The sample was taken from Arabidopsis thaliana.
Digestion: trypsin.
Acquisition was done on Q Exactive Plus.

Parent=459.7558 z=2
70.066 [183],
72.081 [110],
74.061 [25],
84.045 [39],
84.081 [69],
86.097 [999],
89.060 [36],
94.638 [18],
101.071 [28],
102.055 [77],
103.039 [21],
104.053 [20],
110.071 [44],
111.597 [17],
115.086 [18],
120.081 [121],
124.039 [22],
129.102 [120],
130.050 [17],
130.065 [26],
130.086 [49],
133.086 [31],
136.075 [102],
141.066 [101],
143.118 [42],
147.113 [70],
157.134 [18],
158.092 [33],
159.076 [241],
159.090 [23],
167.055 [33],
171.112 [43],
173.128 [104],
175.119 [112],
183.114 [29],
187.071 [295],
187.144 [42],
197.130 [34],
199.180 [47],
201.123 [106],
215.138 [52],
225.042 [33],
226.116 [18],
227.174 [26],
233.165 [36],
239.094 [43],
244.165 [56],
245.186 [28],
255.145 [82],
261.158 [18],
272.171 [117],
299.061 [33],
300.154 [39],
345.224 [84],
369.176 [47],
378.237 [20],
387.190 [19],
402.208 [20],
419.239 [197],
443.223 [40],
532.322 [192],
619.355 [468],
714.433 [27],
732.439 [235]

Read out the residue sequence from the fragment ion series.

The uncharged mass of the precursor at m/z 459.7558 (2+) is 917.497 Da.

y-ion ladder, read starting at the C-terminus, from H2O plus a proton (19.018):
y1 175.119: +156.101 = R
y2 272.171: +97.052 = P
y3 419.239: +147.068 = F
y4 532.322: +113.083 = L/I
y5 619.355: +87.033 = S
y6 732.439: +113.084 = L/I
Delta (MH+ - last y): 186.07 = perhaps W, or A + D, or E + G (order unknown)

We read the b series from the N-terminus, starting from a proton (1.007):
b 187.071: +186.064 = perhaps W, or A + D, or E + G (order unknown)
b 300.154: +113.083 = L/I
b 387.190: +87.036 = S

Putting the steps together: [186.064 Da]LSLFPR. This is not a full sequence. Read L as L or I.

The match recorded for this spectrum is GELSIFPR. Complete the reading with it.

GE accounts for the 186.064 gap (calc. 186.064).
Its calculated mass is 917.497 Da, and the precursor gives 917.497.

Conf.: 0.99
Labelled peaks: imm. P 70.066; imm. E-H2O 84.045; imm. L/I 86.097; imm. E 102.055; imm. F 120.081; y1-NH3 158.092; a2 159.076; int LS-CO 173.128; y1 175.119; int LS-H2O 183.114; b2 187.071; int LS 201.123; int IF-CO 233.165; y2-NH3 255.145; int IF 261.158; y2 272.171; b3 300.154; b4-H2O 369.176; b4 387.190; y3 419.239; y4 532.322; y5 619.355; y6-H2O 714.433; y6 732.439